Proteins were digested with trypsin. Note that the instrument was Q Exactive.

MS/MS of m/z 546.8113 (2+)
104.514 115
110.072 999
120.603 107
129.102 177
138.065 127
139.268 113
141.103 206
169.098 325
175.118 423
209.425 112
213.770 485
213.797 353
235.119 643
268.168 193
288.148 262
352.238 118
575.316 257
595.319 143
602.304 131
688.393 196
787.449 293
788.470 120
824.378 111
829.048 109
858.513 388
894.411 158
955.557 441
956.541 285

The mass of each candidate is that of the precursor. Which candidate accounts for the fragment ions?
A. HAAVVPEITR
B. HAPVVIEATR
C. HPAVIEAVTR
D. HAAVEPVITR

Best fit: C

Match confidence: confident
Peaks accounted for: [(110.07, "H immonium"), (141.10, "internal PA-CO"), (169.10, "internal PA"), (175.12, "y1"), (235.12, "b2"), (268.17, "internal PAV"), (288.15, "b3-H2O"), (575.32, "y5"), (688.39, "y6"), (858.51, "y8"), (955.56, "y9")]